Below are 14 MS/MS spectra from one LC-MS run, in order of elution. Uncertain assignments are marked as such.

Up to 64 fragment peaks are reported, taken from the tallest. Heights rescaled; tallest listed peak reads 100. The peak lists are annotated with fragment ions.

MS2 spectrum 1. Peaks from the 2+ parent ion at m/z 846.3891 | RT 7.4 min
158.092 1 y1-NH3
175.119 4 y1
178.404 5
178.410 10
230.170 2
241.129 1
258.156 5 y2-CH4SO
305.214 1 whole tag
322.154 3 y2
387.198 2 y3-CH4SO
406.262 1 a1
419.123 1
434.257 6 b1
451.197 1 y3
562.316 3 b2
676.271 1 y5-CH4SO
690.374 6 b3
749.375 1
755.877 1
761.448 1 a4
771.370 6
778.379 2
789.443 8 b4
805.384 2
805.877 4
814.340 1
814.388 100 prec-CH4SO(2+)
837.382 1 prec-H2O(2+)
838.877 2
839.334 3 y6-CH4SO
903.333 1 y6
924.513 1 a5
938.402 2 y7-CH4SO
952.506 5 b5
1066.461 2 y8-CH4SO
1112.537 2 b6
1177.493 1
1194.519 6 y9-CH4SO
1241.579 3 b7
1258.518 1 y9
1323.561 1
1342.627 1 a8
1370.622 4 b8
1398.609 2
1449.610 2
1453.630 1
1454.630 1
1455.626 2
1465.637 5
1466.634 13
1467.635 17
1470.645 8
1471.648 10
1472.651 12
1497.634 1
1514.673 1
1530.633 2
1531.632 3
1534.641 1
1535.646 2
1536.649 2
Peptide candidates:
- (+304.21)-EQQVYC(+57.02)EEM(+15.99)R (confident, 99%)
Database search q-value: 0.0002; Neutral mass: 1690.764 Da

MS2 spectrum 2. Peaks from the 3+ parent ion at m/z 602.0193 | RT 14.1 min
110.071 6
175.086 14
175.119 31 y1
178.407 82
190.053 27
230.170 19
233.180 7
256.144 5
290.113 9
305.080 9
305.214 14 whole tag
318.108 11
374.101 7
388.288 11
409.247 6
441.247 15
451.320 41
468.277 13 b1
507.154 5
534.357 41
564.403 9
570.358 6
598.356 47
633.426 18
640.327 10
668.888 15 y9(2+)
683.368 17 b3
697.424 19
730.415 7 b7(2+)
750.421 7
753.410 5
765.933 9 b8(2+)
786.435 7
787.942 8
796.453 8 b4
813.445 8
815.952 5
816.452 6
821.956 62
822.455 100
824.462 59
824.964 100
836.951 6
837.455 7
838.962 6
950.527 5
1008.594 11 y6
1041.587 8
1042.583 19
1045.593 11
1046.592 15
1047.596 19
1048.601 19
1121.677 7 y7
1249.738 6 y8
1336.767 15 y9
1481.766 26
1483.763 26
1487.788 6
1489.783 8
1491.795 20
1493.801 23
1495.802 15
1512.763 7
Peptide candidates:
- (+304.21)-YSQIC(+57.02)AK(+304.21)AVR (probable, 90%)
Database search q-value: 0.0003; Neutral mass: 1803.036 Da

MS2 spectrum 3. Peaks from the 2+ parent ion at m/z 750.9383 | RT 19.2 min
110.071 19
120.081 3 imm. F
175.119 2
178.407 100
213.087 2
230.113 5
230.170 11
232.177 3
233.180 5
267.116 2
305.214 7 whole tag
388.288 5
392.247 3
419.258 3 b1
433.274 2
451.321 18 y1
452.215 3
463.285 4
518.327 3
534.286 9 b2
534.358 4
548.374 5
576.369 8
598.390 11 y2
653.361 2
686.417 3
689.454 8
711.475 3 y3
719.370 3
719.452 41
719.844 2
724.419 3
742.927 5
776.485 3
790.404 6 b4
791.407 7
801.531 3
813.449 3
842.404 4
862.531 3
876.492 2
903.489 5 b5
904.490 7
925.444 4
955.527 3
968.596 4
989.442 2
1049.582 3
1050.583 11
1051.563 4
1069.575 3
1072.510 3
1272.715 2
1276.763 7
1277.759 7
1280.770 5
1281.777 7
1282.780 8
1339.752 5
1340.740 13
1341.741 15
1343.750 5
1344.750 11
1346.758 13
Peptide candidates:
- (+304.21)-NDQQIFK(+304.21) (probable, 90%)
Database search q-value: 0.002; Neutral mass: 1499.862 Da

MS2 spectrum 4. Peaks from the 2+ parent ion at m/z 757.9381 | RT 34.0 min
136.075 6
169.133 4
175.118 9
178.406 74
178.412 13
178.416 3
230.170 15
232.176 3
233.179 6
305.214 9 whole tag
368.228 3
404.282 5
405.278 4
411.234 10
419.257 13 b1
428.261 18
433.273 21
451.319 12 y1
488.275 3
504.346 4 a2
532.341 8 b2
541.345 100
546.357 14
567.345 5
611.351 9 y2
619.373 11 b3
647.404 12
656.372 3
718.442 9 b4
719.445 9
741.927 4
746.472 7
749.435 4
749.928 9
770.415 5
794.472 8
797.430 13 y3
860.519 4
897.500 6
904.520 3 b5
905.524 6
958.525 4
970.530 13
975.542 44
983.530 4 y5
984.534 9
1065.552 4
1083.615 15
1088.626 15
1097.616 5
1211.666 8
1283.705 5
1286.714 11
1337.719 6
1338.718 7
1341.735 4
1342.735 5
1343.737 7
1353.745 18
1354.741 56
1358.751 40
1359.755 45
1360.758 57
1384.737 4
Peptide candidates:
- (+304.21)-NISVWC(+57.02)K(+304.21) (probable, 90%)
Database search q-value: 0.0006; Neutral mass: 1513.862 Da

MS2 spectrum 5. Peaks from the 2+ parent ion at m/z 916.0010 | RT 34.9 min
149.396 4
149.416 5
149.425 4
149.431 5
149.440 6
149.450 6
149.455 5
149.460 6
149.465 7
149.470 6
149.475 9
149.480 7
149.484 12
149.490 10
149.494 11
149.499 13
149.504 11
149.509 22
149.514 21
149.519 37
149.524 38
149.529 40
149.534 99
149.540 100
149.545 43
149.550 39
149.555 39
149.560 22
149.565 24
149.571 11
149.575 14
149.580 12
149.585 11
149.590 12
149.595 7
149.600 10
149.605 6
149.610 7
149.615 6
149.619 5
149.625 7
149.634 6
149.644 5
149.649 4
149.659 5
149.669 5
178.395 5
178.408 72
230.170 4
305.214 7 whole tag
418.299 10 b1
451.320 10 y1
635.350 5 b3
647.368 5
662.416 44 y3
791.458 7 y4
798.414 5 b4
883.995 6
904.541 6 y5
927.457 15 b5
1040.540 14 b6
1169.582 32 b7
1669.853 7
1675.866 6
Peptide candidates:
- (+304.21)-LGC(+57.02)YELEPNK(+304.21) (probable, 90%)
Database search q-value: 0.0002; Neutral mass: 1829.987 Da

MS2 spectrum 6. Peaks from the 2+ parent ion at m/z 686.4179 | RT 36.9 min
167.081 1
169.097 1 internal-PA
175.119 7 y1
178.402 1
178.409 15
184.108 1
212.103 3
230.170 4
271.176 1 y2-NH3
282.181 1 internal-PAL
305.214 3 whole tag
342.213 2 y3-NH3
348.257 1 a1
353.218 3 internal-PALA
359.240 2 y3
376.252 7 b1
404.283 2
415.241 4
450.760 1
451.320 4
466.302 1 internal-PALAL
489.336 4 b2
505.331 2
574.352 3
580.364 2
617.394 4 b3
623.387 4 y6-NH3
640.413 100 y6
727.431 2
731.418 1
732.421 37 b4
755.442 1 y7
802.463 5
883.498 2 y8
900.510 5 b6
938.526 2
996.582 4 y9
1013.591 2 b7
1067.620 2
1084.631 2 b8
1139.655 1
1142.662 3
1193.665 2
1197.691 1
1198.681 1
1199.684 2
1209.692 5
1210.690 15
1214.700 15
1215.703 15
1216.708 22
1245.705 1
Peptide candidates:
- (+304.21)-ALQDPALALR (confident, 99%)
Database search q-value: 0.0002; Neutral mass: 1370.821 Da

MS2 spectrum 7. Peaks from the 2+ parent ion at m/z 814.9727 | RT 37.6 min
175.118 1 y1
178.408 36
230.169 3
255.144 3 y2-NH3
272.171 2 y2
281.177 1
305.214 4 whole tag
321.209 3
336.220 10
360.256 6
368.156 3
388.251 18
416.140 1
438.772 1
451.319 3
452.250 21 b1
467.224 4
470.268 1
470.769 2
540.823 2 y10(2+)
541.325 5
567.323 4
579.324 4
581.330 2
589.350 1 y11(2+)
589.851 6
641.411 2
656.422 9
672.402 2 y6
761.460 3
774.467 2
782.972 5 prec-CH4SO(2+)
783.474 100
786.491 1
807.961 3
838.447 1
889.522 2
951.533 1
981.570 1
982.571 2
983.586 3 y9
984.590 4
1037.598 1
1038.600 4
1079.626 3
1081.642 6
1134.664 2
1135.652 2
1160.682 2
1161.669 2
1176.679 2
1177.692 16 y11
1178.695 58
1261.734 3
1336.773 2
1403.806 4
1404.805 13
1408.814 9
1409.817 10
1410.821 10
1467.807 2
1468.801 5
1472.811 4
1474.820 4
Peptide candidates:
- (+304.21)-M(+15.99)PPPTILSTVPR (probable, 90%)
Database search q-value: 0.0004; Neutral mass: 1627.931 Da

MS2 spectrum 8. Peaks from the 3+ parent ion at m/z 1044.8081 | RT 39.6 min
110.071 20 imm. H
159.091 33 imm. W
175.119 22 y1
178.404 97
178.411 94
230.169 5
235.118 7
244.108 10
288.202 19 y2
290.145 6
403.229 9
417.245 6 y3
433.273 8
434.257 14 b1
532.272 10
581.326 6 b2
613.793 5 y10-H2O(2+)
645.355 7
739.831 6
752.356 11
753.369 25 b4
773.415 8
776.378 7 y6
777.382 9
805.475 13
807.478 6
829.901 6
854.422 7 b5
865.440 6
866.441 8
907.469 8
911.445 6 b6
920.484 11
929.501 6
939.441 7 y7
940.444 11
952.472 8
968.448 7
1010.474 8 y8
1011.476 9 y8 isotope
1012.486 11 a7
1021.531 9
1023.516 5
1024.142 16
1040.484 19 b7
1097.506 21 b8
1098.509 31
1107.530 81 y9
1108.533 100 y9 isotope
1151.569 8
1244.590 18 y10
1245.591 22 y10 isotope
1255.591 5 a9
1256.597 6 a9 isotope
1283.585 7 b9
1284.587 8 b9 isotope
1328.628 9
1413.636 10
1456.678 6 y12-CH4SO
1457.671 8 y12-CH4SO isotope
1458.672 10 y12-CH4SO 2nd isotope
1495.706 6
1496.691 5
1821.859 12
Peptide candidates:
- (+304.21)-EFGDTGEGWETVEM(+15.99)HPAYTEEELR (confident, 99%)
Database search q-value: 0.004; Neutral mass: 3131.402 Da

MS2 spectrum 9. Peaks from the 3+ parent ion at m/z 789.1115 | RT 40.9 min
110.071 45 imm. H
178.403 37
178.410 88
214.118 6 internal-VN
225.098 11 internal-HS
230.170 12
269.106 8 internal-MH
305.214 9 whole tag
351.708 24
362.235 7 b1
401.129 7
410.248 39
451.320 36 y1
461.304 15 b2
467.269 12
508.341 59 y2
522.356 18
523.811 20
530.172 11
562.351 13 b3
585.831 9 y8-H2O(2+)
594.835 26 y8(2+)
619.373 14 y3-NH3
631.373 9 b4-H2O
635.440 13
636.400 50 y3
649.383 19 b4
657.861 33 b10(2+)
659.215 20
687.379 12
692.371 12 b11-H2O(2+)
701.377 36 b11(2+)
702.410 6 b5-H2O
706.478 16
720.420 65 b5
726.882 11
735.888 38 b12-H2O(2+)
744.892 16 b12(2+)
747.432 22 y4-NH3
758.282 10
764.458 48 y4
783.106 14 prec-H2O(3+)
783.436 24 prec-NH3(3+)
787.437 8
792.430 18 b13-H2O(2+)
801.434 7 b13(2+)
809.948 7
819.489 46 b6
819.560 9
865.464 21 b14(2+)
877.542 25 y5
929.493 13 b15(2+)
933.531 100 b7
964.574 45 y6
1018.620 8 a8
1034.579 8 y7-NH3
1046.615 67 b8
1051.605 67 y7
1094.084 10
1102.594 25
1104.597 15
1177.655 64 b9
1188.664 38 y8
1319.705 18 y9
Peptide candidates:
- (+304.21)-GVTSAVNIMHSSLQQGK(+304.21) (confident, 99%)
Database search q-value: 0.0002; Neutral mass: 2364.313 Da

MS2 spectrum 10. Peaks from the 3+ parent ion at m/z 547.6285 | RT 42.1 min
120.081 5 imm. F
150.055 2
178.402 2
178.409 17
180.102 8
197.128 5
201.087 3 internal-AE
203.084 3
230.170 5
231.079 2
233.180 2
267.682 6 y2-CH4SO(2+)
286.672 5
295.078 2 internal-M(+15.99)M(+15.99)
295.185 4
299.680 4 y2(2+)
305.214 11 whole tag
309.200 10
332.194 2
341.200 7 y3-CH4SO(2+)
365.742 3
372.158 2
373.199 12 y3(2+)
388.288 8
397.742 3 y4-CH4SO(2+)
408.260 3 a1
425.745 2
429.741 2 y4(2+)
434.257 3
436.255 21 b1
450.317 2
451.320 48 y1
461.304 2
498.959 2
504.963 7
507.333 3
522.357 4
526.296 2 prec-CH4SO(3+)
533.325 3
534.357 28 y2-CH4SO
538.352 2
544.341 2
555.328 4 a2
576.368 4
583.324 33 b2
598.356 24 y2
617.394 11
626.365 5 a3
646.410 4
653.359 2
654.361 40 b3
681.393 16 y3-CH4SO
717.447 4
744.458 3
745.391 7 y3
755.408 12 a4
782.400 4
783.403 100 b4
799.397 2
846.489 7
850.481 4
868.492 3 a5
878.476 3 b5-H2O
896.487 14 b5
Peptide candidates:
- (+304.21)-MFAEIM(+15.99)M(+15.99)K(+304.21) (confident, 99%)
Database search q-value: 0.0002; Neutral mass: 1639.864 Da

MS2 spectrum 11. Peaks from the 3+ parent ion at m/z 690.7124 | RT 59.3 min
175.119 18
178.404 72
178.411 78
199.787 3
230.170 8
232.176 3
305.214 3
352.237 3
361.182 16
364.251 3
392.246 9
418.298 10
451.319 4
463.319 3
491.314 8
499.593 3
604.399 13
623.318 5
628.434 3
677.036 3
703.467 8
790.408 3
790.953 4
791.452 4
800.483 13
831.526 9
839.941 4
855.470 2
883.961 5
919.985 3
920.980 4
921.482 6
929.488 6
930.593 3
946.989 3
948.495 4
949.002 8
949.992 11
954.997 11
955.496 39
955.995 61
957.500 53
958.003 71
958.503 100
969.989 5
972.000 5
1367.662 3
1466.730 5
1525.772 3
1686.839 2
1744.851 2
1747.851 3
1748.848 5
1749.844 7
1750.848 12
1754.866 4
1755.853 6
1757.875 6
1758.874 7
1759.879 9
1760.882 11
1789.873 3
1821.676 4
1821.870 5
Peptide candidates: no reliable match
Neutral mass: 2069.115 Da

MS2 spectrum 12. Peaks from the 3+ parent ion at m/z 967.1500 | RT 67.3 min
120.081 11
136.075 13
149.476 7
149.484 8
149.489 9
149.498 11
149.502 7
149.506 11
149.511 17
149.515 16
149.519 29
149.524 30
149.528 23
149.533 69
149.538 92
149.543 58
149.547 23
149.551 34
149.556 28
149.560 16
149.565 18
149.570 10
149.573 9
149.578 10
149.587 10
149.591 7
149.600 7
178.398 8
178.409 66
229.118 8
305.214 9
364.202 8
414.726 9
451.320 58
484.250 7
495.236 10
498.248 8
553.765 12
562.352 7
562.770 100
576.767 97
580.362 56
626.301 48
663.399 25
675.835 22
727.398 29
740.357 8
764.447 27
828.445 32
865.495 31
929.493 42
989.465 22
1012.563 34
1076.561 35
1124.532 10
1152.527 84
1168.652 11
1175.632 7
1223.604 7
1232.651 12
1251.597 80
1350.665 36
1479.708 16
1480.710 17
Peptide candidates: none found
Neutral mass: 2898.428 Da

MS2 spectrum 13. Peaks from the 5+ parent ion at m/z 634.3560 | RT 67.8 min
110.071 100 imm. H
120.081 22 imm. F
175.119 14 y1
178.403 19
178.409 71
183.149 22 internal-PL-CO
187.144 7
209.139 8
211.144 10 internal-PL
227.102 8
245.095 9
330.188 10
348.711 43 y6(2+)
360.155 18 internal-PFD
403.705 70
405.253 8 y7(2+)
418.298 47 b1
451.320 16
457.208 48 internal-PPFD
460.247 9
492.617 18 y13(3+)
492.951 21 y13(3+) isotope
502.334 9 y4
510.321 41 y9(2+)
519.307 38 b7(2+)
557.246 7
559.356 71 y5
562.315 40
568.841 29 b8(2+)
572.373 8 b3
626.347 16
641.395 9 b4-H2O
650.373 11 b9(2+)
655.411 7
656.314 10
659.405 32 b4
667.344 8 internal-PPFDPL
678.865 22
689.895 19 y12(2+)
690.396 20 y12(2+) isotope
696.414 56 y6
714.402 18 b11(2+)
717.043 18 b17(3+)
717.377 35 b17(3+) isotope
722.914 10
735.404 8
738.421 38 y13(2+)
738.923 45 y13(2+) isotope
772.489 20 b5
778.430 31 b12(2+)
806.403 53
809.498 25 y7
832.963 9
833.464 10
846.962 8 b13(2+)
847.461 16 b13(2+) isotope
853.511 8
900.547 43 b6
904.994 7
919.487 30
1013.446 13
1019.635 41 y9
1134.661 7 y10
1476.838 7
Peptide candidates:
- (+304.21)-LPGSIQHVYGAQHPPFDPLLHGTLLR (confident, 99%)
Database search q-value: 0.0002; Neutral mass: 3166.744 Da

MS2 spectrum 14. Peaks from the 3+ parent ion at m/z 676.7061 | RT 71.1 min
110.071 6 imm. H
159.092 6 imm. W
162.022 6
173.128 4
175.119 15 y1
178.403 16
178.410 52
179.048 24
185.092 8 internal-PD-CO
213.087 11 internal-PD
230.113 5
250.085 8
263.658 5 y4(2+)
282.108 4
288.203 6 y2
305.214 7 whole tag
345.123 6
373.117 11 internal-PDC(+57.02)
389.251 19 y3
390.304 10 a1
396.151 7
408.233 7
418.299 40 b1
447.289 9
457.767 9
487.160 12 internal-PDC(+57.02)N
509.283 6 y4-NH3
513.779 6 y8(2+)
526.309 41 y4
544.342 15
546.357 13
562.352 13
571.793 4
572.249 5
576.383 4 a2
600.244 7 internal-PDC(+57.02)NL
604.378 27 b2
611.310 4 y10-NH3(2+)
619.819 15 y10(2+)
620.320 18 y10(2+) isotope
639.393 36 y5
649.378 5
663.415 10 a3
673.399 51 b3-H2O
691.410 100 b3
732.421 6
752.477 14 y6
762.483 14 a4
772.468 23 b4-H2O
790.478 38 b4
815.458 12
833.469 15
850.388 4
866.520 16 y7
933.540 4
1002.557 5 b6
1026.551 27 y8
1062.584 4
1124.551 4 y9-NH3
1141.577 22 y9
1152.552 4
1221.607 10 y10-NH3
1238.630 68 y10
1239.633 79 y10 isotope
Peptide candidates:
- (+304.21)-LWSVPDC(+57.02)NLLHTLR (confident, 99%)
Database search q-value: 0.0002; Neutral mass: 2027.096 Da

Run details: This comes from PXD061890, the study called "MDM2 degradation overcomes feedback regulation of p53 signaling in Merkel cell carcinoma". This sample is of Homo sapiens origin. The study tests whether degrading MDM2 (KTX-049, KT-253) activates p53 more potently than inhibiting it (DS-3032) in Merkel cell carcinoma. In this dataset, virus-positive MCC cell lines MKL-1 and WaGa were treated in triplicate with DMSO, KTX-049 or DS-3032 for 1 or 24 h. Their proteomes were profiled by TMT multiplexing, with each run being one fraction of a cell-line plex. The peptides result from digestion with trypsin. Fragmentation: HCD; instrument: Orbitrap Fusion Lumos.